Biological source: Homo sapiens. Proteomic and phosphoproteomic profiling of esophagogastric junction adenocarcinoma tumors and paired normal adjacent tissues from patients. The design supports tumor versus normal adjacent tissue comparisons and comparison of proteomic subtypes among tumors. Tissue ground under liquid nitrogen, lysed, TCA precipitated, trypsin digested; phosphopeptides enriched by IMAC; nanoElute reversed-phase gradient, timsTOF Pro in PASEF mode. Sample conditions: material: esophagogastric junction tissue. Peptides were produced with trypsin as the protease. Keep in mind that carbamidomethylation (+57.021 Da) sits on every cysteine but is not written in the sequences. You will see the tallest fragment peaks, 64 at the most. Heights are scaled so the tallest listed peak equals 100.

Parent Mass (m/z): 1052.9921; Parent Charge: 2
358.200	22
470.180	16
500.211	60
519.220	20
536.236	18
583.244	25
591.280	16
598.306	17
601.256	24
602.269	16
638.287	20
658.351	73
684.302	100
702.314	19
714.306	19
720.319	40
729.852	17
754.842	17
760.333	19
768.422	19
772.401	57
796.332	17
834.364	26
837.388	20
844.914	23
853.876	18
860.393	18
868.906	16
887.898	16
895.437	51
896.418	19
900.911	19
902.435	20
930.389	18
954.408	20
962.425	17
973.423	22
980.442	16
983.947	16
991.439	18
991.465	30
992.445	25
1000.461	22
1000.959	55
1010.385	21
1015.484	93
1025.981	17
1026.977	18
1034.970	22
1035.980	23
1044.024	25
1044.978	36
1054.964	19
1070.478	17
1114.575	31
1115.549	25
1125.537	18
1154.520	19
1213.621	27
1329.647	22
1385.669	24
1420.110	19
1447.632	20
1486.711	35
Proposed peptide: EWTTTTGDVVNENPEWVK
Reliability: 99%
Formula: C93H137N23O33; Share of listed intensity explained: 36%; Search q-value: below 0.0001; Source protein: Soluble calcium-activated nucleotidase 1 (CANT1, Q8WVQ1); Order taken from the database: E1-W2, G7-D8, N11-E12, P14-K18
Marked peaks: 1015.484 = y(8) | 658.351 = y(5) | 500.211 = b(4)-18 | 772.401 = y(6) | 895.437 = y(16)^2 | 720.319 = b(6) | 1486.711 = y(13) | 1213.621 = y(10) | 1385.669 = y(12) | 601.256 = b(5)-18 | 844.914 = y(15)^2 | 973.423 = b(9)-18 | 1447.632 = b(13) | 702.314 = b(6)-18 | 991.439 = b(9) | 598.306 = y(10)-18^2